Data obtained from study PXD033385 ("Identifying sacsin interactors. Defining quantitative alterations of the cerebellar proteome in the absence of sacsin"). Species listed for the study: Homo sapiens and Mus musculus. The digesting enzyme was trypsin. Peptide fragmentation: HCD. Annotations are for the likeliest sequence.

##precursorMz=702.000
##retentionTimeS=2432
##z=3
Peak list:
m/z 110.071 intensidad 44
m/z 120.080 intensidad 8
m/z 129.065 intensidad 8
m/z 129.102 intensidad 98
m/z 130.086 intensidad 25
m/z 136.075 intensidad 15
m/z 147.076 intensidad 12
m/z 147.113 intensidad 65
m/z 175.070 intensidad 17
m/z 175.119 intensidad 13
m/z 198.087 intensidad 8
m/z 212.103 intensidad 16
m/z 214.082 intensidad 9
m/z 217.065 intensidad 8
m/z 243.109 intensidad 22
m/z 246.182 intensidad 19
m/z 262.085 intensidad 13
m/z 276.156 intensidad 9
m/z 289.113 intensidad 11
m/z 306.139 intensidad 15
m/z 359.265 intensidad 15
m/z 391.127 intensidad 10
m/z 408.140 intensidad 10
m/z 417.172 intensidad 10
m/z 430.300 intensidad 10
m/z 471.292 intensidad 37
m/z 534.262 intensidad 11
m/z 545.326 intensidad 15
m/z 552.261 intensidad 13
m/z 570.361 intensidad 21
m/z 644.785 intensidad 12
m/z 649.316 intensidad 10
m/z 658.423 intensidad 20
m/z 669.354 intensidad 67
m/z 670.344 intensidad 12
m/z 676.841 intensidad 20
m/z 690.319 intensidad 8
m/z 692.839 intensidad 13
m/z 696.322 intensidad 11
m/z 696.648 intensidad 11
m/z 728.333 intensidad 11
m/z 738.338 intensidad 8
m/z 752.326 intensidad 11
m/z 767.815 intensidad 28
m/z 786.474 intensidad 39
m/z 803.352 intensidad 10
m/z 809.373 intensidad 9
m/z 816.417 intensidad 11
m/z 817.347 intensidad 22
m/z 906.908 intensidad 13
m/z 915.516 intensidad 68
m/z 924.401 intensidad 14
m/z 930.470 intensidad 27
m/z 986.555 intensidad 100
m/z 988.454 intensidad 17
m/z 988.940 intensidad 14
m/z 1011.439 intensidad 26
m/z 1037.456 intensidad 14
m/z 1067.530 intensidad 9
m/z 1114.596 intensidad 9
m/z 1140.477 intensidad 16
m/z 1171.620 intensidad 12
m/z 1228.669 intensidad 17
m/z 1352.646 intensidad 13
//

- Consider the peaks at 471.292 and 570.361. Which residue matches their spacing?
  Taking the difference yields 99.069, in agreement with valine (V), residue mass 99.068.

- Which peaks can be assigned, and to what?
  Imm-H = 110.071 | y1-H2O = 129.102 | y1-NH3 = 130.086 | Imm-Y = 136.075 | y1 = 147.113 | internal-YED = 408.140 | y4 = 471.292 | y9++ = 534.262 | y5 = 570.361 | b11++ = 644.785 | b5 = 649.316 | y12++ = 676.841 | precursor-NH3+++ = 696.322 | y13++ = 728.333 | b6 = 752.326 | b13++ = 767.815 | y7 = 816.417 | b14++ = 817.347 | y16++ = 906.908 | y8 = 930.470 | y17++ = 988.454 | b9 = 1037.456 | y9 = 1067.530 | y12 = 1352.646

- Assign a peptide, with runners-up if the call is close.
  KYEDICPSTHNMDVPNIK
Match confidence: 0.99

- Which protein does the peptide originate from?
  Eukaryotic translation initiation factor 5A-1 (EIF5A, P63241, Homo sapiens), residues 68 to 85; it is shared, with other genes numbering 2.

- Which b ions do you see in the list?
  b5, b6, b9, b11, b13 and b14.

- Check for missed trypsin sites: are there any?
  The peptide has 1, after K1.

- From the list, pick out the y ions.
  y1, y4, y5, y7, y8, y9, y12, y13, y16 and y17.